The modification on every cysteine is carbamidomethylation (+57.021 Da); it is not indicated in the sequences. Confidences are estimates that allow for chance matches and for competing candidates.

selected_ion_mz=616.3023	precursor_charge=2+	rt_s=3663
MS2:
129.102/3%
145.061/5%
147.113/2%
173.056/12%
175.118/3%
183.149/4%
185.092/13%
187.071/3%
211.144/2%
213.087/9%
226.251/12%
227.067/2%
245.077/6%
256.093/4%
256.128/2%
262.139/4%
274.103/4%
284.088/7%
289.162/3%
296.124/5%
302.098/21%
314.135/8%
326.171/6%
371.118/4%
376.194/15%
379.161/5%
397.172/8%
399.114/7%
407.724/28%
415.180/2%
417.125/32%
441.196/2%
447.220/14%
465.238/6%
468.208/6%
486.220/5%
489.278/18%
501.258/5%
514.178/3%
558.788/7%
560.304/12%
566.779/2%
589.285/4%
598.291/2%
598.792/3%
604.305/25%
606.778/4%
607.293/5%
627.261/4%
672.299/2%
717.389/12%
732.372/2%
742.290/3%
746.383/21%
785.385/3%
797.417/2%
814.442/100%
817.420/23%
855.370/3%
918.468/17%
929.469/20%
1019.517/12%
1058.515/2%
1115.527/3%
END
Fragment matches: 147.11 [y1], 262.14 [y2], 447.22 [y4], 560.30 [y5], 746.38 [y6], 817.42 [y7], 918.47 [y8], 1019.52 [y9], 558.79 [y10^2], 213.09 [b2], 314.14 [b3], 415.18 [b4], 486.22 [b5], 672.30 [b6], 785.39 [b7], 129.10 [y1-H2O], 501.26 [y9-H2O^2], 296.12 [b3-H2O], 397.17 [b4-H2O], 468.21 [b5-H2O], 185.09 [a2], 607.29 [parent-H2O^2]
Call: DPTTAWLGQDK (0.99)
Modified residues: none
Elemental formula: C54H82N14O19
Theoretical neutral mass: 1230.5881 Da
Precursor mass error: +1.6 ppm
Backbone bonds with an ion: 9 of 10
Residues whose order the peaks leave open: G8-Q9

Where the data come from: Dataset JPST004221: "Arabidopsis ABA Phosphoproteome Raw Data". The biological material was derived from Arabidopsis thaliana. The sample: strain: Col-0; genotype: wild type; material: root; treatment: abscisic acid (ABA); dose: 50 µM; time: 0 min; extract: phosphopeptide enrichment (HAMMOC). For digestion, trypsin was used. Recorded with HCD fragmentation (instrument: Q Exactive).